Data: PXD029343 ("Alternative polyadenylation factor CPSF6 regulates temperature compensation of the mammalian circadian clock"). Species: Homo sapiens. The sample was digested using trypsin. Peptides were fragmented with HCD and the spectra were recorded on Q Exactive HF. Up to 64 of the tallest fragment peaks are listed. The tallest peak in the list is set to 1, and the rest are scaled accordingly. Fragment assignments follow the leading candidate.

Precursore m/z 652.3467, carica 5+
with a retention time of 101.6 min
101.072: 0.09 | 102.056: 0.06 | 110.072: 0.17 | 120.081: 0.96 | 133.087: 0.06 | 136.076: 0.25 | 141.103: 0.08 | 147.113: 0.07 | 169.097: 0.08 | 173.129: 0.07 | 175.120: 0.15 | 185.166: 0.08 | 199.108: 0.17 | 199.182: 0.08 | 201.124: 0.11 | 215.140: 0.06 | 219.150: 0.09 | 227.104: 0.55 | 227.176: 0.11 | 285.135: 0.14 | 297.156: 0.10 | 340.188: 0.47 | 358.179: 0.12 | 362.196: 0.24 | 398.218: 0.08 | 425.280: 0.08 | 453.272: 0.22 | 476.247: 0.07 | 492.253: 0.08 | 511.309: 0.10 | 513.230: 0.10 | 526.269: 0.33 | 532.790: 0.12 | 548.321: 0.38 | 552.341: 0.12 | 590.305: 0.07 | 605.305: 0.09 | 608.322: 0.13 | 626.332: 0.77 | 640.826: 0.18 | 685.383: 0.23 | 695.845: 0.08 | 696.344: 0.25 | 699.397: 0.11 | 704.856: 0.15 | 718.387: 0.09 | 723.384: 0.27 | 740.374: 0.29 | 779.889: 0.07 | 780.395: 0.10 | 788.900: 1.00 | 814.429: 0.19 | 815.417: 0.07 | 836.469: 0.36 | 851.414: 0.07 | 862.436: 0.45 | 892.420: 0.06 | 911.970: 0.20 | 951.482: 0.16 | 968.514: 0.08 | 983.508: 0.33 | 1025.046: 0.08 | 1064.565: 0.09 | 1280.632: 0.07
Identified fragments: {"175.120": "y1", "548.321": "y4", "685.383": "y5", "814.429": "y6", "951.482": "y7", "476.247": "y7^2+", "1064.565": "y8", "532.790": "y8^2+", "590.305": "y9^2+", "1280.632": "y10", "640.826": "y10^2+", "704.856": "y11^2+", "740.374": "y12^2+", "788.900": "y13^2+", "526.269": "y13^3+", "862.436": "y14^2+", "911.970": "y15^2+", "608.322": "y15^3+", "968.514": "y16^2+", "1025.046": "y17^2+", "285.135": "b2", "398.218": "b3", "511.309": "b4", "626.332": "b5", "723.384": "b6", "362.196": "b6^2+", "836.469": "b7", "983.508": "b8", "492.253": "b8^2+", "605.305": "b10^2+", "718.387": "b12^2+", "695.845": "y11-H2O^2+", "696.344": "y11-NH3^2+", "779.889": "y13-H2O^2+", "780.395": "y13-NH3^2+", "141.103": "internal-PA-CO", "169.097": "internal-PA", "199.108": "internal-PE-CO", "199.182": "internal-LL-CO", "227.104": "internal-PE", "227.176": "internal-LL", "297.156": "internal-PAQ", "340.188": "internal-PEL", "358.179": "internal-PLM(+15.99)", "453.272": "internal-PELL", "513.230": "internal-PAQTD", "552.341": "internal-PELLV", "101.072": "immonium Q", "102.056": "immonium E", "110.072": "immonium H", "120.081": "immonium F", "136.076": "immonium Y"}
Suggested sequence: HFLLDPLM(+15.99)PELLVFPAQTDLHEHPLYR
Conf.: high
Mods: oxidation on M8
Formula: C153H229N37O40S
Monoisotopic mass: 3256.6743 Da
Cleavages seen: 22 of 26
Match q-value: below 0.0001
Protein's organism: Homo sapiens
Measured neutral mass: 3256.697 Da